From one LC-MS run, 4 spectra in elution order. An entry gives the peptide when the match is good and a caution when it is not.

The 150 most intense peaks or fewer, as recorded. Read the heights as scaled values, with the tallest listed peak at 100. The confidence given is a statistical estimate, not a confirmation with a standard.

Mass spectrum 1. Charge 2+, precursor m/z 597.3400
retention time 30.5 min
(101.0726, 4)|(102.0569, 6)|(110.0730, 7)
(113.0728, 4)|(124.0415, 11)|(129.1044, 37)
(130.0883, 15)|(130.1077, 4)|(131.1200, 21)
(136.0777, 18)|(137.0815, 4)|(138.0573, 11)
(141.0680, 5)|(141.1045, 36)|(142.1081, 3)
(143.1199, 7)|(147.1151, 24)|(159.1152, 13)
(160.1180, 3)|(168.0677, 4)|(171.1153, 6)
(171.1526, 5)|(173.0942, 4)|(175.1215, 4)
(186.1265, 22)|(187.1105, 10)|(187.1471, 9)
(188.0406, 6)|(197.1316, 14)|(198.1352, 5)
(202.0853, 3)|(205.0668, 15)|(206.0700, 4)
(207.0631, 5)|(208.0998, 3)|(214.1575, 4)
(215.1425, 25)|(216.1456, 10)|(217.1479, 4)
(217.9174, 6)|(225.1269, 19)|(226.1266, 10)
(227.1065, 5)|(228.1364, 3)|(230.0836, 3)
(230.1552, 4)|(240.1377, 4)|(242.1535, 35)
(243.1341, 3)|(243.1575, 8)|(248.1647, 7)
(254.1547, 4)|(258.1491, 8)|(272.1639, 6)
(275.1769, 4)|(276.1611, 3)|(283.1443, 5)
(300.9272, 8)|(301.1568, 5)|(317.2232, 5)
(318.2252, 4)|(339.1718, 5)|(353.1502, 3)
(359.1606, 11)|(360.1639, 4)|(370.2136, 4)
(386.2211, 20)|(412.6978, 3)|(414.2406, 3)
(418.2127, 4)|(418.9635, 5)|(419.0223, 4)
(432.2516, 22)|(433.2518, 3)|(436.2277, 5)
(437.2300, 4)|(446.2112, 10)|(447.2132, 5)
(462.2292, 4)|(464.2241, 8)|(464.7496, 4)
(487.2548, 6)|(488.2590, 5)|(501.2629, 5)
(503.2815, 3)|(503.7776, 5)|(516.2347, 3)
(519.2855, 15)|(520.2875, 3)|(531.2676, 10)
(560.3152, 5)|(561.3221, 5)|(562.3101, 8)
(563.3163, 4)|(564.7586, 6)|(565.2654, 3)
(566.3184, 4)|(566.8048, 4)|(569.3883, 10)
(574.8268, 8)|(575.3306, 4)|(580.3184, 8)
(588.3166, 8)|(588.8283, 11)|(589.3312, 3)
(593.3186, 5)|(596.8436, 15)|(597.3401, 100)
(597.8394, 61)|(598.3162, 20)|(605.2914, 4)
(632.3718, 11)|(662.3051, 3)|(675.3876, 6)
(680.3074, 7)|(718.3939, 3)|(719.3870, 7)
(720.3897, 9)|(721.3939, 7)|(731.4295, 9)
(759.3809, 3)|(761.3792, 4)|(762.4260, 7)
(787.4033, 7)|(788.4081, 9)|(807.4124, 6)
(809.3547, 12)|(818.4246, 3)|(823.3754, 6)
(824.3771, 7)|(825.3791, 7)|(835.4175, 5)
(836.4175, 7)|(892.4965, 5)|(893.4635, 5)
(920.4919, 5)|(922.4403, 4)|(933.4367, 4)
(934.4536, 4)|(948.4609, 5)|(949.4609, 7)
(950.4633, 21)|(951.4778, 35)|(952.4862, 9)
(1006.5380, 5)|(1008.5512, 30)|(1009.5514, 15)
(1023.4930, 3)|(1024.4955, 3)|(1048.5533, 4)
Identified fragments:
ion	m/z
y1-H2O	129.1044
y1-NH3	130.0883
y1-H2O M+1	130.1077
imm(Y)	136.0777
imm(Y) M+1	137.0815
y1	147.1151
b1	186.1265
y2-H2O	230.1552
y2	248.1647
b3-NH3	283.1443
y4-H2O	414.2406
y4	432.2516
int GYVI	433.2518
b4-NH3	446.2112
b4-NH3 M+1	447.2132
y5	519.2855
y5 M+1	520.2875
b5	562.3101
b5 M+1	563.3163
p-NH3^2+	588.8283
p-NH3^2+ M+1	589.3312
p^2+	597.3401
p^2+ M+1	597.8394
y6	632.3718
b6	675.3876
b7	762.4260
y10	1008.5512
y10 M+1	1009.5514
Candidate: (cam)-KGGYVISPSTK, 70%; alternatively none of these, 30%
Neutral mass: 1192.665 Da

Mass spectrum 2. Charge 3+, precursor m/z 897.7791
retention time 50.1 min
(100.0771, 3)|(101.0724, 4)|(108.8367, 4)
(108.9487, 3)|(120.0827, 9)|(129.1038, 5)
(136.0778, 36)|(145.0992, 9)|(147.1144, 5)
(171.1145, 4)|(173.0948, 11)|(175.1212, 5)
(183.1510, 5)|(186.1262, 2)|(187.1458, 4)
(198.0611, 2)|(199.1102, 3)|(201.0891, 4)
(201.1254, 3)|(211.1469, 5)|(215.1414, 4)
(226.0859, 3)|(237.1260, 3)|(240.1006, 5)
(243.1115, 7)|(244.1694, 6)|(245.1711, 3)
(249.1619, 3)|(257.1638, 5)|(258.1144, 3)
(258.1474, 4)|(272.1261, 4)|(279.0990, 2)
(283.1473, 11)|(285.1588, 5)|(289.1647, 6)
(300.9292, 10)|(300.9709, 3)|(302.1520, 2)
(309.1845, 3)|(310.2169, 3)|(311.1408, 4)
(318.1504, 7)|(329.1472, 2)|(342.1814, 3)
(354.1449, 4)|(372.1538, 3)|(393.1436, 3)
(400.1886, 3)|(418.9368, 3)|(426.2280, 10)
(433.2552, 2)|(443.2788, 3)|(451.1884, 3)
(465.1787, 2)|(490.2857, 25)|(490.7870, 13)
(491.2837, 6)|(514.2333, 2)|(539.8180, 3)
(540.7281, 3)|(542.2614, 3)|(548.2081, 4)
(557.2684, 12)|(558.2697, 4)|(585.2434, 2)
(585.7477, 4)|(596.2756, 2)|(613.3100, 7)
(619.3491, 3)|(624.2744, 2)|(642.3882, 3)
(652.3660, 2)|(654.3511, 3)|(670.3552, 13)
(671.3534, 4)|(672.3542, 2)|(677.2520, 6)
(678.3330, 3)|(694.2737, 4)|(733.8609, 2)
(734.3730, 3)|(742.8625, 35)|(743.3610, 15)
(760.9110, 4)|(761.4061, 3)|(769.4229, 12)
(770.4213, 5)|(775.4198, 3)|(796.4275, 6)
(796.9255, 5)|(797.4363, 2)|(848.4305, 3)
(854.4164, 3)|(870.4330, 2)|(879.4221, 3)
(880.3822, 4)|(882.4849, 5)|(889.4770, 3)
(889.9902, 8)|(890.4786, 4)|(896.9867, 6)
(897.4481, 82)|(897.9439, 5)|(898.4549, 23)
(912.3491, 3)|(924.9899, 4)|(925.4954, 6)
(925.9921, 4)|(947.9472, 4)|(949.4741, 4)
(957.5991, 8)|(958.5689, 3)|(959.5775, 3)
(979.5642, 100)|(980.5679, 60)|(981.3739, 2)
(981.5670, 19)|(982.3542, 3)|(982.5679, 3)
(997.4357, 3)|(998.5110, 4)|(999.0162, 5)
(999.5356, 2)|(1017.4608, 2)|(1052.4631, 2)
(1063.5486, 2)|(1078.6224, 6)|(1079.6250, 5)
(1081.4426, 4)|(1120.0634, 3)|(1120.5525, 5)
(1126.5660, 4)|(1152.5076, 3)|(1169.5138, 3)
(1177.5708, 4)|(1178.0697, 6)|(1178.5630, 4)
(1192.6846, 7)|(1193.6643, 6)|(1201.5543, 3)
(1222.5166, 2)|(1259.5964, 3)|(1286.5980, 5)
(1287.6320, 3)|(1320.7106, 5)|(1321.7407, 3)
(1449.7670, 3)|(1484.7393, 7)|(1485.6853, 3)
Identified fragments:
ion	m/z
imm(Q)	101.0724
imm(Y)	136.0778
a2	145.0992
int VA	171.1145
b2	173.0948
y1	175.1212
int PI-CO	183.1510
int AE	201.0891
int PI	211.1469
int QN	243.1115
int ASV	258.1474
int AAE	272.1261
int YD	279.0990
y2	289.1647
int VPI	310.2169
b3-H2O	318.1504
int AEQ	329.1472
int QNV	342.1814
int EQN-H2O	354.1449
int EQN	372.1538
int YDN	393.1436
int AAEQ	400.1886
y3	426.2280
b4	451.1884
y8^2+	490.2857
y8^2+ M+1	490.7870
y9^2+	539.8180
b5-NH3	548.2081
y4	557.2684
y4 M+1	558.2697
y11-NH3^2+	652.3660
y5	670.3552
y5 M+1	671.3534
y5 M+2	672.3542
b6-NH3	677.2520
b6	694.2737
y13^2+	760.9110
y13^2+ M+1	761.4061
y6	769.4229
y6 M+1	770.4213
y14^2+	796.4275
y14^2+ M+1	796.9255
y7	882.4849
y16^2+	889.4770
b8	912.3491
y17^2+	924.9899
y17^2+ M+1	925.4954
y17^2+ M+2	925.9921
y8	979.5642
y8 M+1	980.5679
b9-H2O	981.3739
y8 M+2	981.5670
b9-NH3	982.3542
y8 M+3	982.5679
y18^2+	998.5110
y18^2+ M+1	999.0162
y9	1078.6224
y9 M+1	1079.6250
b10-NH3	1081.4426
y20^2+	1120.0634
y21^2+	1177.5708
y21^2+ M+1	1178.0697
y21^2+ M+2	1178.5630
y10	1192.6846
b12-H2O	1222.5166
y11	1320.7106
y12	1449.7670
Candidate: ATYDNEM(ox)ASVAAEQNVPIVLMHNR with an M+2 precursor, 98%
Mods: oxidation on M7 | Calculated mass: 2688.2636 Da | Neutral mass: 2690.315 Da (M+2 peak)

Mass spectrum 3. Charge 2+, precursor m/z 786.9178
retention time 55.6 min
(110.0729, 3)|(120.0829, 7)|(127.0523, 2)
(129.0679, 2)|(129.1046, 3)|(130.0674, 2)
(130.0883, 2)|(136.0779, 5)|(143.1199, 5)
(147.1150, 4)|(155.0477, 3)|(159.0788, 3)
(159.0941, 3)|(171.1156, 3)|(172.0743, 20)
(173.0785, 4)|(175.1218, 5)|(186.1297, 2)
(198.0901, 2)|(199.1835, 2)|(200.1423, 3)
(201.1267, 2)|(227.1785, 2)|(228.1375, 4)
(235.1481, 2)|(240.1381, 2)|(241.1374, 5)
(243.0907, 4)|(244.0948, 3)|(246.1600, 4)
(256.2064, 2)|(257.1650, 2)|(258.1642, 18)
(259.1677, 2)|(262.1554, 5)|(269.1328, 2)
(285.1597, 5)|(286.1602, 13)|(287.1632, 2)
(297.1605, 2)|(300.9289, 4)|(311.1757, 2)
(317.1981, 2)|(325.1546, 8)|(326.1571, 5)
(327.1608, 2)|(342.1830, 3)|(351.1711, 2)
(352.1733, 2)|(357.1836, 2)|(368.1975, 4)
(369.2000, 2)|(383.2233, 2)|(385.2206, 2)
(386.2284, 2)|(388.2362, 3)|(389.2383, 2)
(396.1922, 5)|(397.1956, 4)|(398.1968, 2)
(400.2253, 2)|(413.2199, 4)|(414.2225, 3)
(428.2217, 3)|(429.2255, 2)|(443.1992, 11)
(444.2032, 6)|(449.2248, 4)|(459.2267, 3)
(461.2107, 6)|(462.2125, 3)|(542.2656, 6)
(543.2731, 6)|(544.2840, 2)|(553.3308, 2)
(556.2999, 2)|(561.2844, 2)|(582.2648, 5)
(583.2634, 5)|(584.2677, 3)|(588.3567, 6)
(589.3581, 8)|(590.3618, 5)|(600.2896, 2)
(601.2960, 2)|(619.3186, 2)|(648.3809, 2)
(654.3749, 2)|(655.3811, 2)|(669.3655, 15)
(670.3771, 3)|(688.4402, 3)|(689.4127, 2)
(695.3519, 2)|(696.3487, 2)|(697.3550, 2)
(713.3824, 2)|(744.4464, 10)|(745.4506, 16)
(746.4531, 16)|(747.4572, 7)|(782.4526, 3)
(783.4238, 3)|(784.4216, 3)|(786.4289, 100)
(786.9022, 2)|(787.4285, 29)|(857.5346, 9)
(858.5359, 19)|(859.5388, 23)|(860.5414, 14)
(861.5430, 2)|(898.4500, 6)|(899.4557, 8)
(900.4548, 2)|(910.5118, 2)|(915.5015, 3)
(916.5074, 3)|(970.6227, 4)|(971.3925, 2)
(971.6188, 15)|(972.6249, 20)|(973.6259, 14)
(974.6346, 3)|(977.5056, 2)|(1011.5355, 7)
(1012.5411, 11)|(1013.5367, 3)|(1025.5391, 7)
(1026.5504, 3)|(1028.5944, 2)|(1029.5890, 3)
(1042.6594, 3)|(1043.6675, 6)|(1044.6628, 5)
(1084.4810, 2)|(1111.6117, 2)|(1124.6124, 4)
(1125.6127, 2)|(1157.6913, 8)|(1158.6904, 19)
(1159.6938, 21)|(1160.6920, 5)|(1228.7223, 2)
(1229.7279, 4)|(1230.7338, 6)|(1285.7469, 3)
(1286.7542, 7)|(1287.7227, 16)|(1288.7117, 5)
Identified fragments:
ion	m/z
y1-H2O	129.1046
y1-NH3	130.0883
imm(Y)	136.0779
y1	147.1150
imm(W)	159.0941
a2	258.1642
a2 M+1	259.1677
b2	286.1602
b2 M+1	287.1632
b3	449.2248
y5	459.2267
y7	669.3655
y8	782.4526
y9	910.5118
y10	1025.5391
y10 M+1	1026.5504
y11	1124.6124
y11 M+1	1125.6127
Candidate: WVYVDQLPLSAN(-nh3)GK, 35%; alternatively none of these, 65%
Neutral mass: 1571.821 Da

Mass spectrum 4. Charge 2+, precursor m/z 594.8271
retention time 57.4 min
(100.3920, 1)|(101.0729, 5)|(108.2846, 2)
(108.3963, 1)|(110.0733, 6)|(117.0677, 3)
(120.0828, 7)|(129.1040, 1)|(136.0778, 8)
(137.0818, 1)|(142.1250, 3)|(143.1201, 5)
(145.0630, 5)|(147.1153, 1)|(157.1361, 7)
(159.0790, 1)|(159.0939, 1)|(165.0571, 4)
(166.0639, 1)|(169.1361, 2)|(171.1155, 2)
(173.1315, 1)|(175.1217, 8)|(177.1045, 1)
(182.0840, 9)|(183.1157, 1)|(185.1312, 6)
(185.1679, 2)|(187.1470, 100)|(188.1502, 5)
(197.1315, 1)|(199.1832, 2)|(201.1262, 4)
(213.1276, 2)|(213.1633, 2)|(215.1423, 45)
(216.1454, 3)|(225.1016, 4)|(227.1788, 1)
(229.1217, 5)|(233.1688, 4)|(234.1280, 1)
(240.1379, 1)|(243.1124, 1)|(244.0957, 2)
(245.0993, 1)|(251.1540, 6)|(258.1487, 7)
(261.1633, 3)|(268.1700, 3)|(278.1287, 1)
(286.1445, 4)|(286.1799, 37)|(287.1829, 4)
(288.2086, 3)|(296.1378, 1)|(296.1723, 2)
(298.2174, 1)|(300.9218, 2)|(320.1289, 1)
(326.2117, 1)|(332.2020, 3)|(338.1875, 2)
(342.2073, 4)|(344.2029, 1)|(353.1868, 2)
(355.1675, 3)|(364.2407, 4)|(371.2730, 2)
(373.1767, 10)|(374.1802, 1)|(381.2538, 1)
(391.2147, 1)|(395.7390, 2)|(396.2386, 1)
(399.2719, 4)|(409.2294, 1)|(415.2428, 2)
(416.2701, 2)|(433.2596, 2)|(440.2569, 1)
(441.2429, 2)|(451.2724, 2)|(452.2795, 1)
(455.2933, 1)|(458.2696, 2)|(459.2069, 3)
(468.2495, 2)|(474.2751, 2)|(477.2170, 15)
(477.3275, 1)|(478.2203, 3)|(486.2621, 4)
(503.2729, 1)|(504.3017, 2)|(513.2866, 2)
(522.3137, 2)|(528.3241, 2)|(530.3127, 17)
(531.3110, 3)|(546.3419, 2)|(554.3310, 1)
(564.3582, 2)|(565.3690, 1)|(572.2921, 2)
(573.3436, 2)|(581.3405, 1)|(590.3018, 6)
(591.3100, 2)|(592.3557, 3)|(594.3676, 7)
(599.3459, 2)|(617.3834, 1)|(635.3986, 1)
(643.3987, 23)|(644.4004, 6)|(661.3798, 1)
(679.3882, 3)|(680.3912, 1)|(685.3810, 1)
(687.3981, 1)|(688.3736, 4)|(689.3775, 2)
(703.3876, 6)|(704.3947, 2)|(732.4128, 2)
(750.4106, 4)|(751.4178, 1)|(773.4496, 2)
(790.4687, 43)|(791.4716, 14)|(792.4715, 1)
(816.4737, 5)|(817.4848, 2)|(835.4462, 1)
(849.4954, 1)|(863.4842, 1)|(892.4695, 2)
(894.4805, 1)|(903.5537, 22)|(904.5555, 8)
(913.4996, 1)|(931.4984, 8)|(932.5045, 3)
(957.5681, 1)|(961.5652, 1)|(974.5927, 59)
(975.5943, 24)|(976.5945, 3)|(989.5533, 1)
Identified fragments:
ion	m/z
imm(H)	110.0733
a2	117.0677
imm(Y)	136.0778
imm(Y) M+1	137.0818
b2	145.0630
y1	182.0840
b3-H2O	240.1379
b3	258.1487
b4-H2O	355.1675
b4	373.1767
b4 M+1	374.1802
a5	458.2696
y4-H2O	459.2069
b5-H2O	468.2495
y4	477.2170
y4 M+1	478.2203
b5	486.2621
y5-H2O	572.2921
b6-H2O	581.3405
y5	590.3018
y5 M+1	591.3100
b6	599.3459
y6-H2O	685.3810
y6	703.3876
y6 M+1	704.3947
y7	816.4737
b8	849.4954
y8-H2O	913.4996
y8	931.4984
y8 M+1	932.5045
b10-H2O	989.5533
Candidate: SGLDLLIHSAY, 99%
Mods: none | Calculated mass: 1187.6186 Da | Neutral mass: 1187.640 Da | Specificity: one end was not made by the enzyme

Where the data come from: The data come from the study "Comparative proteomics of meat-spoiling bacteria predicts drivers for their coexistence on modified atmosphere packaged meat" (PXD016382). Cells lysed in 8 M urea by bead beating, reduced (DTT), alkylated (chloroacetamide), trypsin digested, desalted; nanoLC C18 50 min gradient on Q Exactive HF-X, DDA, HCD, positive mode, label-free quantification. Sample conditions: material: bacterial cells; medium: meat simulation medium; time: exponential growth phase. For digestion, trypsin was used. Fragmentation by HCD; spectra measured on Q Exactive HF-X.